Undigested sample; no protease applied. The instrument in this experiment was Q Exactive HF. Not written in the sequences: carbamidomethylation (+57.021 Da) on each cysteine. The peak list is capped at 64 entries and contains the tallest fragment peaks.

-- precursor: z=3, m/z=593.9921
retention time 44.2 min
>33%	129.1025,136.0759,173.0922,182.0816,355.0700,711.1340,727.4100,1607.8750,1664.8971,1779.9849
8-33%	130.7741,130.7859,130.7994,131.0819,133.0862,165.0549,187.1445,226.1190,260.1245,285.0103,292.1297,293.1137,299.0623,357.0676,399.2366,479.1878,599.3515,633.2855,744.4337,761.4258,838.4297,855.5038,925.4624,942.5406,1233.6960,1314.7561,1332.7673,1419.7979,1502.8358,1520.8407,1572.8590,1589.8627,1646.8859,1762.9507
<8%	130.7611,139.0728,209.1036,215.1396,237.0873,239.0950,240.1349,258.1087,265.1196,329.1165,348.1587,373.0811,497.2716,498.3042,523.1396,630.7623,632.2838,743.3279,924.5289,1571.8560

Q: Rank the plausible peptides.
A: [Acetyl]-SIRVTQKSYKVSTSGP
Probability correct: 99%

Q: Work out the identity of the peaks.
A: 136.08 is imm(Y); 173.09 is y2; 215.14 is a2; 260.12 is y3; 399.24 is b3; 498.30 is b4; 599.35 is b5; 727.41 is b6; 838.43 is y8; 855.50 is b7; 924.53 is b8-H2O; 925.46 is y9; 942.54 is b8; 1233.70 is b10; 1314.76 is b11-H2O; 1332.77 is b11; 1419.80 is b12; 1502.84 is b13-H2O; 1520.84 is b13; 1589.86 is b14-H2O; 1607.88 is b14; 1646.89 is b15-H2O; 1664.90 is b15

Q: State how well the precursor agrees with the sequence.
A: The mass error is +1.0 ppm, as the calculated m/z is 593.9915.

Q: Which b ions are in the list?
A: b3, b4, b5, b6, b7, b8, b10, b11, b12, b13, b14 and b15.